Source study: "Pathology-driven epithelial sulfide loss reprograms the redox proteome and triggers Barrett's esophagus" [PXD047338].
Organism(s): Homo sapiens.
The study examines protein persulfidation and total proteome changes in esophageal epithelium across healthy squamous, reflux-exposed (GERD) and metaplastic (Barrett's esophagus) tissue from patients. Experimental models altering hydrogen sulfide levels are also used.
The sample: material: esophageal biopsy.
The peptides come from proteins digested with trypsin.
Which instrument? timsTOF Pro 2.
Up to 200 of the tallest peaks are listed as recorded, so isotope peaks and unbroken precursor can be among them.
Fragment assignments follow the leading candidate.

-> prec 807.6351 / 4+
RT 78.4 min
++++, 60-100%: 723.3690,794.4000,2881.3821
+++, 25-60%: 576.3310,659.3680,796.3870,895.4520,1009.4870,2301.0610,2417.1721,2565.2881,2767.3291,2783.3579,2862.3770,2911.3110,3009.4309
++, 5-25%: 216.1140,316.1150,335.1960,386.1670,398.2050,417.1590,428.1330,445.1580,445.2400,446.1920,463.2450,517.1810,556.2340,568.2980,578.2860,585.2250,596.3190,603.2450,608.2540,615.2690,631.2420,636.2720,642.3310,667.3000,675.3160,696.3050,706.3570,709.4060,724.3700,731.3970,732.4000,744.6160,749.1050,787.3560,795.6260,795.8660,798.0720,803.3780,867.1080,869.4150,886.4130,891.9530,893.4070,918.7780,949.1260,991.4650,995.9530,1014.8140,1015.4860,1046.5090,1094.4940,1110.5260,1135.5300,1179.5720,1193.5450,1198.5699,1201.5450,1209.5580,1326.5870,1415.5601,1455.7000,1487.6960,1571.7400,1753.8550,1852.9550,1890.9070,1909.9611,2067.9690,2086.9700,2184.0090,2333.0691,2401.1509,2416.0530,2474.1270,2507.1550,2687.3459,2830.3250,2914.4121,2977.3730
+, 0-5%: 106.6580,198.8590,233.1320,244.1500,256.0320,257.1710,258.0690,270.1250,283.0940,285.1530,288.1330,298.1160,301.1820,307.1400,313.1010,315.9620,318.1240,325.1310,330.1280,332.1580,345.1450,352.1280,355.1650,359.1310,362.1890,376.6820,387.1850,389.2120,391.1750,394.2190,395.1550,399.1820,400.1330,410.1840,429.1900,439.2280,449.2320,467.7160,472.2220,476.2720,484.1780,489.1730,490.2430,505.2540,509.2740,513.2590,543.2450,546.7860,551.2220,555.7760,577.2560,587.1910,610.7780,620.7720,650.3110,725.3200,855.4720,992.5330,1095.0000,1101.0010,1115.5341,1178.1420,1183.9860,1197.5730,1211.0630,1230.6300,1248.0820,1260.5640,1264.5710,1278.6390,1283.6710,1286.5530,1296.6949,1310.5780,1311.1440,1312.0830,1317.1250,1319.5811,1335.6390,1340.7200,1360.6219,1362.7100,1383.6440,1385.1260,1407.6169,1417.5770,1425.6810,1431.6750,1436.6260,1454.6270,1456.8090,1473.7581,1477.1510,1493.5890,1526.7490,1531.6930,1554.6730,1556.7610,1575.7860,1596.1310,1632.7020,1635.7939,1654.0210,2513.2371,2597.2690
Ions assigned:
mz,ion
335.1960,y3+
463.2450,y4+
576.3310,y5+
723.3690,y6+
362.1890,y6++
794.4000,y7+
895.4520,y8+
1009.4870,y9+
505.2540,y9++
1110.5260,y10+
555.7760,y10++
1197.5730,y11+
1425.6810,y13+
1909.9611,y17+
2783.3579,y24+
1556.7610,y27++
316.1150,b3+
445.1580,b4+
2333.0691,b20+
1326.5870,b23++
445.2400,y4-H2O+
659.3680,y6-CH4SO+
706.3570,y6-NH3+
439.2280,y8-H2O++
991.4650,y9-H2O+
1179.5720,y11-H2O+
1278.6390,y12-H2O+
2417.1721,y22-NH3+
1383.6440,y24-NH3++
615.2690,b10-H2O++
893.4070,b15-NH3++
1101.0010,b19-H2O++
2416.0530,b21-H2O+
2977.3730,b26-NH3+
417.1590,a4+
803.3780,p-NH3++++
330.1280,int. AEE
724.3700,y6+ 13C
Plausible peptides:
1. DAEEW(+15.99)FHTKSAELNKEVSTNTAM(+15.99)IQTSK 30%
2. DAEEWFH(+15.99)TKSAELNKEVSTNTAM(+15.99)IQTSK 10%
The site of the modification is ambiguous.